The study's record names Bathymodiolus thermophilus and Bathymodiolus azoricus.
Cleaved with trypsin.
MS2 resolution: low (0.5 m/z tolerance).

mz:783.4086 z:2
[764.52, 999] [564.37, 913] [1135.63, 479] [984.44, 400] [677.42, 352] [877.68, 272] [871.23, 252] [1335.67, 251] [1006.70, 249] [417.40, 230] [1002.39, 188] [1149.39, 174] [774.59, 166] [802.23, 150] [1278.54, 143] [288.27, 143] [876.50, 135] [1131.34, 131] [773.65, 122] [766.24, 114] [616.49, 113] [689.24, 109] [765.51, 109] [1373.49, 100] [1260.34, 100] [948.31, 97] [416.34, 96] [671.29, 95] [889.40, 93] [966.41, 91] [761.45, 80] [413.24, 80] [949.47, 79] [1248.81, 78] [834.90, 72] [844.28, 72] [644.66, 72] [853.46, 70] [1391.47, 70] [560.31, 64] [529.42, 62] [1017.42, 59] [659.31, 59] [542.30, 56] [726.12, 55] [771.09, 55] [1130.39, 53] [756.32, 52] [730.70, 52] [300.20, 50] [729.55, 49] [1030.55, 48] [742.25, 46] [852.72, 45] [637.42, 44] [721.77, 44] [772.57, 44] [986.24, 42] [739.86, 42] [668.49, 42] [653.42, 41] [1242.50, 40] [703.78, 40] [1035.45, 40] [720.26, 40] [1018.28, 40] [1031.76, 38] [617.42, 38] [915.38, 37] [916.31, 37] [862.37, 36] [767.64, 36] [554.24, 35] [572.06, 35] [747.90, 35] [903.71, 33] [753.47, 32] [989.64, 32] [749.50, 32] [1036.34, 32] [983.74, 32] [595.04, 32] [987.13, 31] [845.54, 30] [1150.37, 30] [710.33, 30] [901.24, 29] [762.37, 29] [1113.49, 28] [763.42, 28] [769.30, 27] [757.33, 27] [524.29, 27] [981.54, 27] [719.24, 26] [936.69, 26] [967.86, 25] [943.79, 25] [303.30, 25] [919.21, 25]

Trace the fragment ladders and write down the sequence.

The precursor at m/z 783.4086, charge 2+, has a neutral mass of 1564.803 Da.

y series (read from the C-terminus; start 19.018, water plus a proton):
y2 288.27: +269.25 = a gap that may be L/I + R (this step gives no order)
y3 417.40: +129.13 = E
y4 564.37: +146.97 = F
y5 677.42: +113.05 = L/I
y6 764.52: +87.10 = S
y7 877.68: +113.16 = L/I
y8 1006.70: +129.02 = E
y9 1135.63: +128.93 = E
y10 1248.81: +113.18 = L/I
y11 1335.67: +86.86 = S
How far from the last y ion to MH+? 230.14 = a gap that may be D + D, or E + T, or M + V (this step gives no order)

The b series is read from the N-terminus and starts from a proton (1.007):
b 560.31: +559.30 = residues not identified by this step
b 689.24: +128.93 = E
b 802.23: +112.99 = L/I
b 889.40: +87.17 = S
b 1002.39: +112.99 = L/I
b 1149.39: +147.00 = F
b 1278.54: +129.15 = E
Subtracting water and the last b ion from MH+: 269.26 = a gap that may be L/I + R (this step gives no order)

These singly charged ions give only part of the sequence: [230.14]SLEELSLFE[269.25]. Each L may be isoleucine.

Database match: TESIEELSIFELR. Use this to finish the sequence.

230.14 Da is TE, whose residues add up to 230.090.
269.25 Da is LR, whose residues add up to 269.185.
Peptide mass: 1564.798 Da (calculated).

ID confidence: firm
Marked peaks: 288.27: y2+ | 300.20: b3-H2O+ | 413.24: b4-H2O+ | 417.40: y3+ | 542.30: b5-H2O+ | 560.31: b5+ | 564.37: y4+ | 671.29: b6-H2O+ | 677.42: y5+ | 689.24: b6+ | 764.52: y6+ | 765.51: y6+ isotope | 774.59: precursor-H2O++ | 802.23: b7+ | 871.23: b8-H2O+ | 877.68: y7+ | 889.40: b8+ | 984.44: b9-H2O+ | 989.64: y8-NH3+ | 1002.39: b9+ | 1006.70: y8+ | 1135.63: y9+ | 1149.39: b10+ | 1150.37: b10+ isotope | 1248.81: y10+ | 1278.54: b11+ | 1335.67: y11+